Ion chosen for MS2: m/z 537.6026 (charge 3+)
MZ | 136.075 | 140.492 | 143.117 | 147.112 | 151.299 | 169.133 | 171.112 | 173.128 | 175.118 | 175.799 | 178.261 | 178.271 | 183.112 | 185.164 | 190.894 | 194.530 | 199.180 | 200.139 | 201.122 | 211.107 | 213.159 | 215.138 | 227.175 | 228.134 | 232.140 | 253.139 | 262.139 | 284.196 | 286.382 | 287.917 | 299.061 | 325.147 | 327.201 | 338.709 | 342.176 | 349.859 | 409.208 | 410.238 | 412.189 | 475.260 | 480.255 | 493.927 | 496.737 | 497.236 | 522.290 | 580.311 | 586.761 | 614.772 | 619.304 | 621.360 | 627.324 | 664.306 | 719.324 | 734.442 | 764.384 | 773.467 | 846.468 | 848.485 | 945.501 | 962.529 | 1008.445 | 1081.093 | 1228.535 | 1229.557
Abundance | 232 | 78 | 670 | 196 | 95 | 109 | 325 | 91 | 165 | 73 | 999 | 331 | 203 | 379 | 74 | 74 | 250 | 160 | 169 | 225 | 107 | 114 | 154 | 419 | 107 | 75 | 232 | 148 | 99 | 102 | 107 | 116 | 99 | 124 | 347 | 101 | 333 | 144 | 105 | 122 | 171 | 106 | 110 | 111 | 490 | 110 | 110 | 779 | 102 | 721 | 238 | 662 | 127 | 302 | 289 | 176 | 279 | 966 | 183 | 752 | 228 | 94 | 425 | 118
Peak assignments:
* 175.118 = y(1) +R
* 480.255 = y(4) +SFA
* 627.324 = y(5) +F
* 764.384 = y(6) +H
* 1008.445 = y(8) +DE
* 1228.535 = y(10) +GY
* 614.772 = y(10)++
* 664.306 = y(11)++ +V
* 171.112 = b(2) +AV
* 284.196 = b(3) +L
* 143.117 = a(2)
* 136.075 = imm. Y
Interpretation: AVLVGYDEHFSFAR
How sure: 0.99
Mods: none
Calculated monoisotopic mass: 1609.7889 Da
Error: -1.8 ppm
Share of listed intensity explained: 28%
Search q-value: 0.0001
Source protein: Chronophin (PDXP, A0A096NJX4)
Position in protein: 195-208
Neutral mass: 1609.786 Da
Residues the ladder does not order: A1-V2, G5-Y6, D7-E8, S11-A13
Likely co-fragmented peptide: LNNLVLFDK (2+, m/z 538.31): y(1) 147.112, b(2) 228.134, y(2) 262.139, b(3) 342.176, y(3) 409.208, y(4) 522.290, y(5) 621.360, y(6) 734.442, y(7) 848.485, y(8) 962.529

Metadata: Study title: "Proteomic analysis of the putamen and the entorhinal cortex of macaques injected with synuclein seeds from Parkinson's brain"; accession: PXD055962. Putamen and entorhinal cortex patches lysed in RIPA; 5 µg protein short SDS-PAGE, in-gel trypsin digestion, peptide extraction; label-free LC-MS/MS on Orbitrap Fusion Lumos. The digestion used trypsin. Fragmentation: HCD; instrument: Orbitrap Fusion Lumos.